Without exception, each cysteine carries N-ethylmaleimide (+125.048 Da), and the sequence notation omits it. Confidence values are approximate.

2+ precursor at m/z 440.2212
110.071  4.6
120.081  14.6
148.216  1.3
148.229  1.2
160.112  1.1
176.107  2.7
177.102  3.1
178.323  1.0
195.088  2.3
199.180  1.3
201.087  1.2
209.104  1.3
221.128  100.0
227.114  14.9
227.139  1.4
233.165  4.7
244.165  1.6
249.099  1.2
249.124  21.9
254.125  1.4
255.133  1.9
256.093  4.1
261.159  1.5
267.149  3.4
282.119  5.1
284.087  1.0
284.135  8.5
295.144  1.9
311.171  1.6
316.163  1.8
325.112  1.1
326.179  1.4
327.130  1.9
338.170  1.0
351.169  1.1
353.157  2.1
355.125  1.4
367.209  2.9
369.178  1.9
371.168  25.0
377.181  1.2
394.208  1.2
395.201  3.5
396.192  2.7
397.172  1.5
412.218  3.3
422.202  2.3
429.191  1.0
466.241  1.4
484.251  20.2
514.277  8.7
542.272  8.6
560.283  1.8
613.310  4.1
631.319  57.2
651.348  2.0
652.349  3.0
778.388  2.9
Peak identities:
227.114,y2 +HA
284.135,y3 +G
371.168,y4 +S
484.251,y5 +I
631.319,y6 +F
316.163,y6++
778.388,y7 +F
249.124,b2 +TF
396.192,b3 +F
209.104,y2-H2O
353.157,y4-H2O
466.241,y5-H2O
613.310,y6-H2O
221.128,a2
195.088,int(GH)
233.165,int(FI-CO)
261.159,int(FI)
267.149,int(FF-CO)
282.119,int(SGH)
295.144,int(FF)
395.201,int(ISGH)
110.071,immonium H
120.081,immonium F
Likeliest peptide: TFFISGHA, almost certain
Modifications: none
Elemental formula: C42H58N10O11
Share of listed intensity explained: 80%
Backbone bonds with an ion: 6 of 7
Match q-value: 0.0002
Termini: one end was not made by the enzyme
Order not shown by the fragments: H7-A8

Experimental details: Species in the dataset: Yarrowia lipolytica and Rhodotorula toruloides. Sample details: strain: IFO0880; material: cells; method: label-free data-dependent acquisition, Orbitrap Fusion Lumos. The proteins were cleaved with trypsin. Fragmentation by HCD.